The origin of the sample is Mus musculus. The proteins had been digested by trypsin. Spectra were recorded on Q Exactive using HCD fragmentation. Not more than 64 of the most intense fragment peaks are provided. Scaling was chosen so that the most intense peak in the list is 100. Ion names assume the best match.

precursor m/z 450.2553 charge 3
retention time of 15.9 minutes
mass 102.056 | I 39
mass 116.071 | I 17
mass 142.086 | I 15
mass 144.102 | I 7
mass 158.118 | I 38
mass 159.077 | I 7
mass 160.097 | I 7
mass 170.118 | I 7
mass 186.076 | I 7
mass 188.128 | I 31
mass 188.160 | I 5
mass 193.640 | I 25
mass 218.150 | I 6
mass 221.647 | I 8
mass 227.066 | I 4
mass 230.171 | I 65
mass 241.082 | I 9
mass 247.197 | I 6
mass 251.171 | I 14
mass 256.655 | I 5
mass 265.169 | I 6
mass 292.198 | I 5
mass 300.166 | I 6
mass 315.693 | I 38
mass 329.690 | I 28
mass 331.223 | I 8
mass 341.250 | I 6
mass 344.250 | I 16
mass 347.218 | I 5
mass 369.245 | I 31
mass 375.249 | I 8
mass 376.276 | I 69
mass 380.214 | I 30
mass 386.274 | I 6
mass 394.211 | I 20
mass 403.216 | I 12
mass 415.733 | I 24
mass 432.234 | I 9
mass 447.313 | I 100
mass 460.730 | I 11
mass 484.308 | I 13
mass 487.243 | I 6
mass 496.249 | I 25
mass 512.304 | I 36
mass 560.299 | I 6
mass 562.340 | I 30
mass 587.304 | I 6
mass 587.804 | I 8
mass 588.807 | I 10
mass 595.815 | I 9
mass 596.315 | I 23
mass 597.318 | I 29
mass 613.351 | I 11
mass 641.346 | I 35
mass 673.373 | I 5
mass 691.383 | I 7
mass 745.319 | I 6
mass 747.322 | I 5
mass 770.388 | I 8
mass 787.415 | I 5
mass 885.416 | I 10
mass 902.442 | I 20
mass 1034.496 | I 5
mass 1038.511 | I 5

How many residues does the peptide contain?
It has 7 residues.

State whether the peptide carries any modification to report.
Yes, it is modified: a TMT 6/10/11-plex tag on the N-terminus, methylation on E2 and a TMT 6/10/11-plex tag on K7.

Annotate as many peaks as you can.
y1 +K(tmt): 376.276
y2 +A: 447.313
y3 +D: 562.340
y4 +E: 691.383
b1 +(tmt)-R: 386.274
b1(2+): 193.640
b2(2+) +E(me): 265.169
b3(2+) +E: 329.690
b4 +E: 787.415
b4(2+): 394.211
b5 +D: 902.442
b6(2+) +A: 487.243
y4-18: 673.373
b2-17: 512.304
b2-17(2+): 256.655
b3-17: 641.346
b4-17: 770.388
b5-17: 885.416
imm E: 102.056
whole tag: 230.171

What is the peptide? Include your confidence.
(tmt)-RE(me)EEDAK(tmt)
Assignment confidence: 85%